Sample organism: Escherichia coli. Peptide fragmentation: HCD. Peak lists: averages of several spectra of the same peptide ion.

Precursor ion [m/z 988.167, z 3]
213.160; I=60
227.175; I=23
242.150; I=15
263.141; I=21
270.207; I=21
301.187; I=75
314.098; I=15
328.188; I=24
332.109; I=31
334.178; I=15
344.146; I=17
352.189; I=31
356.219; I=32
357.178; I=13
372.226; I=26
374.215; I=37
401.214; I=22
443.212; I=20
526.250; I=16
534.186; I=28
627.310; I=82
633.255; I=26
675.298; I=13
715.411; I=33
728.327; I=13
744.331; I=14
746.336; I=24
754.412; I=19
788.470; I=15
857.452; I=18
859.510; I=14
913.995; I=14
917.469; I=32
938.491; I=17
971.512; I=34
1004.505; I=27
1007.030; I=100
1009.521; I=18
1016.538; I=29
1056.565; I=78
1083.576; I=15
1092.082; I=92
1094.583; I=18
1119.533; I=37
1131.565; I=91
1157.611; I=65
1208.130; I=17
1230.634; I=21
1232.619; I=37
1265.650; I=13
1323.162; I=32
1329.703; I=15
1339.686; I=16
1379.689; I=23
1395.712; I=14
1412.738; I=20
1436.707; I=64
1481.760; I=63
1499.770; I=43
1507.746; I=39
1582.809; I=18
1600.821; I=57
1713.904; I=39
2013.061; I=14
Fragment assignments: 301.187 = y3 +PGK; 372.226 = y4 +A; 788.470 = y8; 859.510 = y9 +A; 1232.619 = y23(2+); 242.150 = b3 +AVA; 1481.760 = prec(2+)
First choice: AVAEGAN[Deamidated]MPTTIEATELFQQAGVLFAPGK
Match confidence: 0.50